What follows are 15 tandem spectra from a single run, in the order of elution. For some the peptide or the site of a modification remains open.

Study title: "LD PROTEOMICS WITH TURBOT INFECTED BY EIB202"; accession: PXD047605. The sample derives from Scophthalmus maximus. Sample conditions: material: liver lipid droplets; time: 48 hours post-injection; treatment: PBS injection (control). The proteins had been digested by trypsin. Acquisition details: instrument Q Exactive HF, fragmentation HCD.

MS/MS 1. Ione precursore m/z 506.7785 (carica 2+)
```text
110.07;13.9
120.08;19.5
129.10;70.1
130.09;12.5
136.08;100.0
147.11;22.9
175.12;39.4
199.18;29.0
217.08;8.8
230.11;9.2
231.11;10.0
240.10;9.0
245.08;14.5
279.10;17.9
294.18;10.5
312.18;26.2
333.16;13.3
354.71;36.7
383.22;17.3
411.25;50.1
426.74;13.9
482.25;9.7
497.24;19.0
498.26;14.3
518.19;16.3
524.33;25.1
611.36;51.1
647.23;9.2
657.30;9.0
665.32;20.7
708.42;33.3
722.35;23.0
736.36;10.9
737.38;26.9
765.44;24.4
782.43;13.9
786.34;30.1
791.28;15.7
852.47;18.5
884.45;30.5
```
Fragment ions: 147.11 y1 | 294.18 y2 | 737.38 y6 | 884.45 y7 | 129.10 y1-H2O | 130.09 y1-NH3 | 498.26 prec-NH3++ | 120.08 imm F
Putative peptide: KFSEQVFK, probability 90%
Likely interfering peptide: QEYDESGPSIVHR [z=3] - 175.12 y1 | 312.18 y2 | 411.25 y3 | 524.33 y4 | 611.36 y5 | 708.42 y6 | 765.44 y7 | 852.47 y8

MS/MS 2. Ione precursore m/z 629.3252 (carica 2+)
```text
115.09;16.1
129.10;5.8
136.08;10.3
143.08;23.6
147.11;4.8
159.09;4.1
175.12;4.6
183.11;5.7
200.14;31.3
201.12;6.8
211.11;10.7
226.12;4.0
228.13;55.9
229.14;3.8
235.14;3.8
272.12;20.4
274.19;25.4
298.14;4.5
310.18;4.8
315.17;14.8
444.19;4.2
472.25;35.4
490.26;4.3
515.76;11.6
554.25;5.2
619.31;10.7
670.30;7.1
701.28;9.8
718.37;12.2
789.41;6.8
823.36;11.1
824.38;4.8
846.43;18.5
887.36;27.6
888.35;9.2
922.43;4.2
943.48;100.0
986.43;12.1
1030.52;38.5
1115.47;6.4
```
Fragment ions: 175.12 y1 | 274.19 y2 | 490.26 y4 | 619.31 y5 | 718.37 y6 | 789.41 y7 | 846.43 y8 | 943.48 y9 | 472.25 y9++ | 1030.52 y10 | 515.76 y10++ | 228.13 b2 | 315.17 b3 | 211.11 b2-NH3 | 298.14 b3-NH3 | 200.14 a2 | 183.11 int(LS-H2O) | 201.12 int(LS) | 226.12 int(PGA)
Putative peptide: NLSPGAVETDVR, probability 99%
Likely interfering peptide: AAEVWM[Oxidation]DEYK [z=2] - 143.08 b2 | 147.11 y1 | 272.12 b3 | 310.18 y2 | 554.25 y4 | 701.28 y5 | 887.36 y6 | 986.43 y7 | 1115.47 y8

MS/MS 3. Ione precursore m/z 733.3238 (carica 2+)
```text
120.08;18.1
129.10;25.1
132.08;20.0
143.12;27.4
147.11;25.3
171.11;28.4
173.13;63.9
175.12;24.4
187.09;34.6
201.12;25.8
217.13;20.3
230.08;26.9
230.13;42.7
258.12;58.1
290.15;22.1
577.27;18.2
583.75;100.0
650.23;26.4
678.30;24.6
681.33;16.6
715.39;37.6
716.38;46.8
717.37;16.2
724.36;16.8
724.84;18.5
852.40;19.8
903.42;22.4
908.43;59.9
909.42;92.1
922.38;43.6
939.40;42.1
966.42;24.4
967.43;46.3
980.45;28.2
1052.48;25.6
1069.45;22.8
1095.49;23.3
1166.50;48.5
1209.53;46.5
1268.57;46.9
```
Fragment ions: 175.12 y1 | 290.15 y2 | 577.27 y5 | 678.30 y6 | 922.38 y8 | 1069.45 y9 | 1166.50 y10 | 583.75 y10++ | 171.11 b2 | 143.12 a2 | 120.08 imm F
Putative peptide: LGEPFDETTADDR, probability 99%

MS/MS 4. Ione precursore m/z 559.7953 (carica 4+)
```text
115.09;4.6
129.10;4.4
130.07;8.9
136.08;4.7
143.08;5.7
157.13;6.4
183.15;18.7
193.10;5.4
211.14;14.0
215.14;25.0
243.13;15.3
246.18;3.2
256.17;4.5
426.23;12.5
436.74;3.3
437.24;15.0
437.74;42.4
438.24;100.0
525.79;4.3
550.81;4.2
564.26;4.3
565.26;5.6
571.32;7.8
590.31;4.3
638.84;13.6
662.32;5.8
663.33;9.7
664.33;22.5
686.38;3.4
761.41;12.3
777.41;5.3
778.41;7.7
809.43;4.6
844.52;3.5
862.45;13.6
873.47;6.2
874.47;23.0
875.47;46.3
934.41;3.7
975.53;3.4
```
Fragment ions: 571.32 y5 | 809.43 y7 | 525.79 y10++ | 590.31 y11++ | 638.84 y12++ | 426.23 y12+++ | 193.10 a2 | 136.08 imm Y
Putative peptide: GYVKAGPWTPEAAVTHPEAVR, probability 90%

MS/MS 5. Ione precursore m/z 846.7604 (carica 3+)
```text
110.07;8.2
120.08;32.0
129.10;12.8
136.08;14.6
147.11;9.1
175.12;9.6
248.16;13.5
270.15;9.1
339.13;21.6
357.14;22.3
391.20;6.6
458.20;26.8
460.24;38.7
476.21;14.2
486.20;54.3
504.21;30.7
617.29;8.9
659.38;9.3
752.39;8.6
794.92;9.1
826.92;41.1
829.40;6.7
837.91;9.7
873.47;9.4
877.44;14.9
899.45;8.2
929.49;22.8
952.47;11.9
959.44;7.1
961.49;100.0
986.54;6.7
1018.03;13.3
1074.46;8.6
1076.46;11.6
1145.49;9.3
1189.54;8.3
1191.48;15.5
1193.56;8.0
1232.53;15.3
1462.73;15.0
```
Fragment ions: 147.11 y1 | 248.16 y2 | 460.24 y4 | 826.92 y15++ | 877.44 y16++ | 961.49 y18++ | 1018.03 y19++ | 357.14 b4 | 504.21 b5 | 617.29 b6 | 129.10 y1-H2O | 794.92 y15-CH4SO++ | 929.49 y18-CH4SO++ | 952.47 y18-H2O++ | 339.13 b4-H2O | 486.20 b5-H2O | 476.21 a5 | 270.15 int(PAT) | 110.07 imm H | 120.08 imm F
Putative peptide: [Gln->pyro-Glu]-QTGSFLPATPGLGM[Oxidation]HVEIKDPDTK, probability 90%

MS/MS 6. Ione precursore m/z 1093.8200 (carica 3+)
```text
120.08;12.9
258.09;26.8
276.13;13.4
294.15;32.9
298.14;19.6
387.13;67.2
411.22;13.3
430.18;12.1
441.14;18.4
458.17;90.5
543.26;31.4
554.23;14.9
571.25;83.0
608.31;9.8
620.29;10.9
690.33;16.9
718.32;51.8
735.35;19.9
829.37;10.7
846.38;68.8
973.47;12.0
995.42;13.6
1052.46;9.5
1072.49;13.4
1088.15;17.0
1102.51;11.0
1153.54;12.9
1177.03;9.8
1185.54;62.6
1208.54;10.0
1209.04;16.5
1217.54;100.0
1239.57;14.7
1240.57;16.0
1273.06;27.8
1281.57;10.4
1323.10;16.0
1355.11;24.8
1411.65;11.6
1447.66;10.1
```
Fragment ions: 294.15 y2 | 608.31 y5 | 973.47 y8 | 1102.51 y9 | 1239.57 y10 | 620.29 y10++ | 995.42 y17++ | 1217.54 y21++ | 1281.57 y22++ | 1355.11 y23++ | 1411.65 y24++ | 258.09 b2 | 387.13 b3 | 458.17 b4 | 571.25 b5 | 718.32 b6 | 846.38 b7 | 276.13 y2-H2O | 1185.54 y21-CH4SO++ | 1208.54 y21-H2O++ | 1209.04 y21-NH3++ | 1273.06 y22-NH3++ | 1323.10 y23-CH4SO++ | 430.18 a4 | 543.26 a5 | 690.33 a6 | 1072.49 prec-CH4SO+++ | 1088.15 prec-NH3+++ | 298.14 int(PEA) | 411.22 int(PEAL) | 120.08 imm F | 1240.57 y10 M+1
Putative peptide: C[Carbamidomethyl]PEALFQPSFLGM[Oxidation]ESC[Carbamidomethyl]GIHETTYNSIM[Oxidation]K, probability 90%

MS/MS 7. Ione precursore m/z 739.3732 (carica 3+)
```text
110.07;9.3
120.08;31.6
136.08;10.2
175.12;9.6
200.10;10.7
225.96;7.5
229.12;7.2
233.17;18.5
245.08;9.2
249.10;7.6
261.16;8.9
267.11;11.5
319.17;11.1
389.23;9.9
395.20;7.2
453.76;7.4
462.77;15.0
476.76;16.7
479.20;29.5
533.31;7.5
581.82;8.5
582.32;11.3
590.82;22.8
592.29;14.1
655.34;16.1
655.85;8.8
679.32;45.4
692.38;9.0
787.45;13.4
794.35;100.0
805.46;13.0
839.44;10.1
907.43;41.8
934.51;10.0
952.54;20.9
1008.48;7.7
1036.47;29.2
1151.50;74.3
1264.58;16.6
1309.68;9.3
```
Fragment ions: 175.12 y1 | 319.17 y3 | 479.20 y4 | 592.29 y5 | 679.32 y6 | 794.35 y7 | 907.43 y8 | 1036.47 y9 | 1151.50 y10 | 1264.58 y11 | 267.11 b2 | 692.38 b6 | 805.46 b7 | 476.76 b8++ | 533.31 b9++ | 590.82 b10++ | 1309.68 b11 | 655.34 b11++ | 249.10 b2-H2O | 787.45 b7-H2O | 934.51 b8-H2O | 581.82 b10-H2O++ | 229.12 int(ID) | 233.17 int(IF-CO) | 245.08 int(DE) | 261.16 int(IF) | 110.07 imm H | 120.08 imm F | 582.32 b10-H2O++ M+1
Putative peptide: EHKPSIIFIDEIDSLC[Carbamidomethyl]GSR, probability 99%

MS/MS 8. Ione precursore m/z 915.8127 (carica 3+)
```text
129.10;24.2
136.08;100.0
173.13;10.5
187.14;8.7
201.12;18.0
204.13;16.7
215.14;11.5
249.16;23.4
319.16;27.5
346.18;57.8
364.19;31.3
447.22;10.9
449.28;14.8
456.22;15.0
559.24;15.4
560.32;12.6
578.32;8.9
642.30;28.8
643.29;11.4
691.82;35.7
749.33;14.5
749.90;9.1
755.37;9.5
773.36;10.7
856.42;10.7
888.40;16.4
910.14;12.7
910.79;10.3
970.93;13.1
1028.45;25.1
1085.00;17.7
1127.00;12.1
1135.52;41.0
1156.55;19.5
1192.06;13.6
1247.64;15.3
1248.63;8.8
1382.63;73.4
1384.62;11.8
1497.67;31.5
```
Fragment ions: 1247.64 y11 | 749.90 b13++ | 129.10 y1-H2O | 910.14 prec-NH3+++
Putative peptide: KLQIAC[Carbamidomethyl]VVEDDKVGTDLLEEEITK, probability 60%; alternatively something unlisted, probability 40%

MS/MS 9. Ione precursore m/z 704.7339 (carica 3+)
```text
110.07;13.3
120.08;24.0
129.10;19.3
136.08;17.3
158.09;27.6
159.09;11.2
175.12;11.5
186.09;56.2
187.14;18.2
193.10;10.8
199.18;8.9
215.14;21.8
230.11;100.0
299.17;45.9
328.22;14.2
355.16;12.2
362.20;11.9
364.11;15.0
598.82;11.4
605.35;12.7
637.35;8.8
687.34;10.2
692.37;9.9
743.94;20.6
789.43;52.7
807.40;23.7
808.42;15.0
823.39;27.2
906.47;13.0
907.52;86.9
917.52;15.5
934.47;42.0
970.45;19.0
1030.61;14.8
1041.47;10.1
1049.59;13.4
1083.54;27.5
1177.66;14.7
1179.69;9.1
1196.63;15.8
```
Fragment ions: 175.12 y1 | 692.37 y6 | 789.43 y7 | 917.52 y8 | 1030.61 y9 | 1177.66 y10 | 743.94 y13++ | 907.52 y16++ | 605.35 y16+++ | 186.09 b2 | 299.17 b3 | 158.09 a2 | 637.35 int(PTEPVL) | 120.08 imm F | 136.08 imm Y
Putative peptide: NAIPTEPVLFLKPPSAYVR, probability 99%

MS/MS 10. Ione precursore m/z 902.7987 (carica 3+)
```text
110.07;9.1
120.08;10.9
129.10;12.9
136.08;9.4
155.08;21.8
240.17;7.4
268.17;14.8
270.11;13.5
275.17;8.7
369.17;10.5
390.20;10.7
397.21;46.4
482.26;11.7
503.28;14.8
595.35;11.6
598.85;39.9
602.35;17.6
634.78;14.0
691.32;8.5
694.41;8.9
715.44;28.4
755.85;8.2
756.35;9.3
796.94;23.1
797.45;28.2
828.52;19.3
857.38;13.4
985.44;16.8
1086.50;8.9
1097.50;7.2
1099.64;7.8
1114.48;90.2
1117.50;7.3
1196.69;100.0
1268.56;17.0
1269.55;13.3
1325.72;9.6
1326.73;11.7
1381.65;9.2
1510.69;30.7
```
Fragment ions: 275.17 y2 | 390.20 y3 | 503.28 y4 | 602.35 y5 | 715.44 y6 | 828.52 y7 | 1099.64 y10 | 1196.69 y11 | 598.85 y11++ | 1325.72 y12 | 796.94 y15++ | 857.38 b8 | 985.44 b9 | 1114.48 b10 | 1268.56 b12 | 634.78 b12++ | 1381.65 b13 | 691.32 b13++ | 1510.69 b14 | 755.85 b14++ | 129.10 y1-H2O | 155.08 int(PG) | 268.17 int(PGL) | 270.11 int(PGD) | 397.21 int(EPGL) | 482.26 int(PGDVI) | 595.35 int(PGDVII) | 110.07 imm H | 120.08 imm F | 756.35 b14++ M+1 | 797.45 y15++ M+1 | 1326.73 y12 M+1
Putative peptide: ITFHGEGDQEPGLEPGDVIIVLDQK, probability 90%

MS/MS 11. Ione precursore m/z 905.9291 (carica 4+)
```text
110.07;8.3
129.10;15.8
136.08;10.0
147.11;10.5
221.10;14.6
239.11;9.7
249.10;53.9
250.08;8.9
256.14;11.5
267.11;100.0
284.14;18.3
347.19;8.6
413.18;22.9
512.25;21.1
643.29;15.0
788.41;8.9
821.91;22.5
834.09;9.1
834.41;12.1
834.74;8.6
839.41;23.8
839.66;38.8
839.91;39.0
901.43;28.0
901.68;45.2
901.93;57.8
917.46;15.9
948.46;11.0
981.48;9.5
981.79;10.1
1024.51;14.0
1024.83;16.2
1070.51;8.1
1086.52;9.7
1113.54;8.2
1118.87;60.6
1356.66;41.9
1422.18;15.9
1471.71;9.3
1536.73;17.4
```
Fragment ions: 147.11 y1 | 347.19 y3 | 788.41 y7 | 917.46 y8 | 821.91 y14++ | 1356.66 y22++ | 1422.18 y23++ | 948.46 y23+++ | 1471.71 y24++ | 981.48 y24+++ | 1086.52 y26+++ | 1118.87 y27+++ | 839.41 y27++++ | 267.11 b2 | 129.10 y1-H2O | 249.10 b2-H2O | 239.11 a2 | 901.43 prec-H2O++++ | 901.68 prec-NH3++++ | 256.14 int(PW-CO) | 284.14 int(PW) | 413.18 int(PWE) | 512.25 int(PWEV) | 643.29 int(PWEVM) | 110.07 imm H | 136.08 imm Y | 839.66 y27++++ M+1 | 839.91 y27++++ M+2 | 901.93 prec-NH3++++ M+1
Putative peptide: EHPWEVMPDLYFYRDPEEIEKEEQALAEK, probability 90%

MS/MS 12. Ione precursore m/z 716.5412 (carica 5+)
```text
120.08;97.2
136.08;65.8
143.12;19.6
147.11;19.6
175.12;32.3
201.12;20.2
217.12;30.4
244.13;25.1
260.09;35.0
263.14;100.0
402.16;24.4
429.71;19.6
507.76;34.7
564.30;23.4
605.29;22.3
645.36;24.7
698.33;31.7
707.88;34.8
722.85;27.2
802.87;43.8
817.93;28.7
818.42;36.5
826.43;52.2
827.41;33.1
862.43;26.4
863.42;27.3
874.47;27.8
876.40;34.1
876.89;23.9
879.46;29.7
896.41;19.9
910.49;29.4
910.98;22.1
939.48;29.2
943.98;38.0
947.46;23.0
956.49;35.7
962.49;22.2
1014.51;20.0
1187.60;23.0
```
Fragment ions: 175.12 y1 | 826.43 y8 | 722.85 y14++ | 802.87 y15++ | 876.40 y16++ | 429.71 b7++ | 1014.51 b9 | 507.76 b9++ | 564.30 b10++ | 939.48 b8-H2O | 244.13 int(VGS) | 120.08 imm F
Putative peptide: QHDHLNIVGLVGSIDNDFC[Carbamidomethyl]GTDMTIGADSALHR, probability 90%

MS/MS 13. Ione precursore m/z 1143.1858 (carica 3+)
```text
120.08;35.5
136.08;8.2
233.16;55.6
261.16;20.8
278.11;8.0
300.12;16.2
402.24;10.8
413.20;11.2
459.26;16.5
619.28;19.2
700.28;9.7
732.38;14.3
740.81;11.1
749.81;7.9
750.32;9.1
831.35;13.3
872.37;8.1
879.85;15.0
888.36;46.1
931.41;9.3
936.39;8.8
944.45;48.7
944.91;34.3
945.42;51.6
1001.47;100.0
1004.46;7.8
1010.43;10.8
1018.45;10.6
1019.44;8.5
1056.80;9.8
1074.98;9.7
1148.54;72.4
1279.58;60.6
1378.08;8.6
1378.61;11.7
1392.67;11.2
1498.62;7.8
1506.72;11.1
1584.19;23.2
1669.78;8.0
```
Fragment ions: 402.24 y4 | 459.26 y5 | 619.28 y6 | 732.38 y7 | 944.45 y9 | 1001.47 y10 | 1148.54 y11 | 1279.58 y12 | 1392.67 y13 | 1506.72 y14 | 1669.78 y15 | 1378.08 y25++ | 1584.19 y29++ | 261.16 b2 | 1018.45 b18++ | 1074.98 b19++ | 233.16 a2 | 278.11 int(YN) | 300.12 int(PSD) | 413.20 int(PSDL) | 120.08 imm F | 136.08 imm Y
Putative peptide: LFPSDLSQEDMHGDSVYNIMFGPDIC[Carbamidomethyl]GPGTK, probability 90%

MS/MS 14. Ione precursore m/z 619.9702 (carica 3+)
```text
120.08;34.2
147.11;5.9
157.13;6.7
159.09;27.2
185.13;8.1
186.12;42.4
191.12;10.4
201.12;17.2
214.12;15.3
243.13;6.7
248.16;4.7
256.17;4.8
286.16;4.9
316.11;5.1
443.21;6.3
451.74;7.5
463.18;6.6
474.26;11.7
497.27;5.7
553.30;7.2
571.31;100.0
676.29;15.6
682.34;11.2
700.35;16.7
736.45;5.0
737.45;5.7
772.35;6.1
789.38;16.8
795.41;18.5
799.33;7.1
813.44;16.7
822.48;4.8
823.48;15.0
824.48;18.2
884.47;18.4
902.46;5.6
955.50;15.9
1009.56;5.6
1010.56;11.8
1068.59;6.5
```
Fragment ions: 147.11 y1 | 795.41 y7 | 191.12 a2 | 120.08 imm F
Putative peptide: AFPANAAC[Carbamidomethyl]FLGFELAMK, probability 60%; alternatively something unlisted, probability 40%
Likely interfering peptide: NVFDEAILAALEPPETK [z=3] - 214.12 b2 | 248.16 y2 | 474.26 y4 | 571.31 y5 | 676.29 b6 | 700.35 y6 | 789.38 b7 | 813.44 y7 | 884.47 y8 | 902.46 b8 | 955.50 y9 | 1068.59 y10

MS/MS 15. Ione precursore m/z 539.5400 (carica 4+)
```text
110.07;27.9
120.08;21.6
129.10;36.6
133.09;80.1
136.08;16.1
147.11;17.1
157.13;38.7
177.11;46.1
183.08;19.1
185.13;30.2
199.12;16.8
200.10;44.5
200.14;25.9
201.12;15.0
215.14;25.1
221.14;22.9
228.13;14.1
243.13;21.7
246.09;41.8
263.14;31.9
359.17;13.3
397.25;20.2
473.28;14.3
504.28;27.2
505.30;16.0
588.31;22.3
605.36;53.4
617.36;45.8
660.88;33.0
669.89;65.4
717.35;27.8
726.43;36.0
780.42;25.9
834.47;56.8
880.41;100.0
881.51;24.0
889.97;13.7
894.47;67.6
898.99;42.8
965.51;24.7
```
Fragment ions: 147.11 y1 | 397.25 y3 | 881.51 y7 | 505.30 y8++ | 605.36 y10++ | 669.89 y11++ | 726.43 y12++ | 834.47 y14++ | 898.99 y15++ | 246.09 b2 | 359.17 b3 | 129.10 y1-H2O | 660.88 y11-H2O++ | 889.97 y15-H2O++ | 110.07 imm H
Putative peptide: MNLESEIESLKEELIHLK, probability 99%